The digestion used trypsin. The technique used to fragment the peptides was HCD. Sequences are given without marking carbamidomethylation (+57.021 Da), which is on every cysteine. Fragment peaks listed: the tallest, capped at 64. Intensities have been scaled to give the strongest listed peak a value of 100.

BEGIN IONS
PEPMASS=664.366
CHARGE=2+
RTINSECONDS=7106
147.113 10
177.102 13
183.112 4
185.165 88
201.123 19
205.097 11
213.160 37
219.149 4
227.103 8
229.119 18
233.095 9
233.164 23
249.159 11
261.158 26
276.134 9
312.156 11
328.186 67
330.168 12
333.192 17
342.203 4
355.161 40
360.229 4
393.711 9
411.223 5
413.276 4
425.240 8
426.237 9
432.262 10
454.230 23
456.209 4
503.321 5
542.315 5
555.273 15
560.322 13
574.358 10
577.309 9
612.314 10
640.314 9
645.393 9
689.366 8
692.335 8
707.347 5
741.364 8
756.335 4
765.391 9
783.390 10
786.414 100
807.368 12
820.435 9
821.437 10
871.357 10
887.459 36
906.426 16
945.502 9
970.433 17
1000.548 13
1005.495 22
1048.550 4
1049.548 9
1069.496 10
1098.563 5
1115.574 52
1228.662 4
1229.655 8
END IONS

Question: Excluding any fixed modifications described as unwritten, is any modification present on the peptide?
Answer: None.

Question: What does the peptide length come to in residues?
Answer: Its length is 11 residues.

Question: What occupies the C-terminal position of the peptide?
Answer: Lysine (K).

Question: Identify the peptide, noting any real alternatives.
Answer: VLDLTPEQVWK, 99%

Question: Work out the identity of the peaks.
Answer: 147.113 [y1], 333.192 [y2], 432.262 [y3], 560.322 [y4], 689.366 [y5], 786.414 [y6], 393.711 [y6^2], 887.459 [y7], 1000.548 [y8], 1115.574 [y9], 1228.662 [y10], 213.160 [b2], 328.186 [b3], 542.315 [b5], 185.165 [a2], 201.123 [internal-LD-CO], 227.103 [internal-PE], 229.119 [internal-LD], 312.156 [internal-DLT-H2O], 330.168 [internal-DLT], 342.203 [internal-LDL], 355.161 [internal-PEQ], 454.230 [internal-PEQV], 456.209 [internal-TPEQ], 640.314 [internal-PEQVW]
Further peaks fit a co-eluting peptide: FLVVDDFATM(ox)R/2 at m/z 665.33, with 261.158 [b2], 360.229 [b3], 756.335 [y6], 871.357 [y7], 970.433 [y8], 1069.496 [y9]